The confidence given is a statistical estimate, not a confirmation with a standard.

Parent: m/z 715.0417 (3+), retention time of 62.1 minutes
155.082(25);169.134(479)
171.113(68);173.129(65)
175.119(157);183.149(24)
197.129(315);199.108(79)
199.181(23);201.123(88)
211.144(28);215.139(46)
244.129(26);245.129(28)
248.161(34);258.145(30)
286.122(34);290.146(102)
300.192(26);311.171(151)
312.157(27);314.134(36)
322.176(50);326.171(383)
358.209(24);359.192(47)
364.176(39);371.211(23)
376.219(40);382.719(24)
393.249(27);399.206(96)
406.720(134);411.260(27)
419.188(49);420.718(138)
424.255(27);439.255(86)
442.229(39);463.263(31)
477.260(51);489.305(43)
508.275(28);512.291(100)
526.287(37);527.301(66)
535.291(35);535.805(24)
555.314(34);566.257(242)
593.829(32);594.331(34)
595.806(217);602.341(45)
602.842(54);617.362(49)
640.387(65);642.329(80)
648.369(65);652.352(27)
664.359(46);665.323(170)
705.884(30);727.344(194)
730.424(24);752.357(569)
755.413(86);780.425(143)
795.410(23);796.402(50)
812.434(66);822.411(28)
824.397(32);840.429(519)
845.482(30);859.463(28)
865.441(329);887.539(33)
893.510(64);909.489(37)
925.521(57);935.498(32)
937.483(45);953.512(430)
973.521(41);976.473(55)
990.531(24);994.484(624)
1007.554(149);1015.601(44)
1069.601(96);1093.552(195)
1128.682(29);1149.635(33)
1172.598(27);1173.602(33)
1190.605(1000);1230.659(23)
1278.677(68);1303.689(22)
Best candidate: (+26)-TADKPGMIIPVEISVFEDR
Match probability: 70%
Assignments:
155.082,int PG
169.134,int PV-CO
171.113,a2
173.129,int IS-CO
175.119,y1
183.149,int IP-CO
197.129,int PV
199.108,b2
201.123,int IS
211.144,int IP
244.129,int DK
245.129,int MI
286.122,int PGM
290.146,y2
300.192,int ISV
314.134,b3
326.171,int PVE
364.176,b7(2+)
399.206,int PGMI
419.188,y3
420.718,b8(2+)
439.255,int IPVE
442.229,b4
477.260,b9(2+)
512.291,int PGMII
526.287,int PVEIS
566.257,y4
595.806,y10(2+)
652.352,y11(2+)
665.323,y5
727.344,b7
752.357,y6
780.425,b15-H2O(2+)
812.434,a8
822.411,b8-H2O
840.429,b8
865.441,y7
925.521,a9
935.498,b9-H2O
953.512,b9
976.473,y8-H2O
994.484,y8
1093.552,y9
1149.635,b11
1172.598,y10-H2O
1173.602,y10-H2O isotope
1190.605,y10
1278.677,b12
1303.689,y11

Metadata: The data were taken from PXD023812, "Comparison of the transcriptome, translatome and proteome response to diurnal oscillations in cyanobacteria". The material is from Synechocystis sp. PCC 6803 substr. GT-I. Sample conditions: strain: PCC 6803 substrain GT-I; material: cells; medium: BG-11; setting: turbidostat photobioreactor, artificial day-night light regime, 7% CO2. Peptides were produced with trypsin as the protease. For these measurements the instrument was Q Exactive HF and fragmentation was done by HCD.